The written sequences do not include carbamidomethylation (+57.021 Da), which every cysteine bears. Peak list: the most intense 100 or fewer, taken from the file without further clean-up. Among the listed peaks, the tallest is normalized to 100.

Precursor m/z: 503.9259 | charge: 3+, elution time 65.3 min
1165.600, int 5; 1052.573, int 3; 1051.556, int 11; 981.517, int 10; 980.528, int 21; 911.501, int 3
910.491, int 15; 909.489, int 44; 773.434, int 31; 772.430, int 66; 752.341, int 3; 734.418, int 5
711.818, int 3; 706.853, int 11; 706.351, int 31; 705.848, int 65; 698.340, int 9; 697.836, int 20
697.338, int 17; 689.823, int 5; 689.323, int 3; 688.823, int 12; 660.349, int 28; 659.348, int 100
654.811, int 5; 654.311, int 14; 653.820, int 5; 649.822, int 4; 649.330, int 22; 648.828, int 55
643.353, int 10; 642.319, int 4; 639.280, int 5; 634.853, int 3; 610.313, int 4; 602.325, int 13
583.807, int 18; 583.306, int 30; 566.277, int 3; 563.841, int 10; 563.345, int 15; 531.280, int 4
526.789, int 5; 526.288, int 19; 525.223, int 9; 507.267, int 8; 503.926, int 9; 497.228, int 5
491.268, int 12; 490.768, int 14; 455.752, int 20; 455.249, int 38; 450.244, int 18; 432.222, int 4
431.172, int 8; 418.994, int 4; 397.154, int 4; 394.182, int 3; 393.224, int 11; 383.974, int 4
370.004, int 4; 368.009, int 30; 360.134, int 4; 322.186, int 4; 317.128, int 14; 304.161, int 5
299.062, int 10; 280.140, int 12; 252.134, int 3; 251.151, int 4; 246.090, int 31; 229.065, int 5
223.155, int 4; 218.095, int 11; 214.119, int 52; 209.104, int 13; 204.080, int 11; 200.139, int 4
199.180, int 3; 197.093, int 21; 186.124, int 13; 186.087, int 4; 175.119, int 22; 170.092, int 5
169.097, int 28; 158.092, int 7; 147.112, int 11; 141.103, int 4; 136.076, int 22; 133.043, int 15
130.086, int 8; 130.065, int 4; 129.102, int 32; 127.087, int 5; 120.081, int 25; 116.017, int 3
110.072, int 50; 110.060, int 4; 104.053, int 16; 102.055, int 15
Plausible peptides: {"VNMNAAHLGGLQER": "99%"}
Formula: C62H104N22O20S; Precursor mass error: +2.7 ppm; Share of listed intensity explained: 72%; From protein: Dipeptidyl peptidase 1 (Ctsc, P97821); Protein's organism: Mus musculus; Neutral mass: 1508.756 Da; Order not fixed by the main ion series: G10-L11
Assignments:
- 659.348: y6
- 772.430: y7
- 705.848: y13²⁺
- 648.828: y12²⁺
- 214.119: b2
- 110.072: Imm-H
- 909.489: y8
- 455.249: y8²⁺
- 773.434: y7 iso1
- 706.351: y13²⁺ iso1
- 246.090: int(NM)
- 583.306: y11²⁺
- 660.349: y6 iso1
- 175.119: y1
- 649.330: y12²⁺ iso1
- 197.093: b2-NH3
- 980.528: y9
- 697.836: y13-NH3²⁺ iso1
- 455.752: y8²⁺ iso1
- 526.288: y10²⁺
- 583.807: y11²⁺ iso1
- 697.338: y13-NH3²⁺
- 104.053: Imm-M
- 102.055: Imm-E
- 910.491: y8 iso1
- 317.128: int(MNA)
- 490.768: y9²⁺
- 602.325: y5
- 209.104: int(AH)
- 186.124: a2
- 491.268: y9²⁺ iso1
- 280.140: int(AAH)
- 1051.556: y10
- 218.095: int(NM-CO)
- 706.853: y13²⁺ iso2
- 393.224: int(AAHL)
- 503.926: prec³⁺
- 698.340: y13-NH3²⁺ iso2
- 431.172: int(NMNA)
- 158.092: y1-NH3
- 526.789: y10²⁺ iso1
- 1165.600: y11
- 304.161: y2
- 360.134: int(NMN)
- 186.087: int(NA)
- 432.222: y3
- 322.186: int(AHL)
- 251.151: int(HL)
- 223.155: int(HL-CO)
- 642.319: y6-NH3
- 911.501: y8 iso2
- 394.182: int(NAAH)

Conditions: The sample originates from Mus musculus. Experimental condition: material: cerebrospinal fluid; time: adult. Peptides were produced with trypsin as the protease. Acquired on Q Exactive with HCD.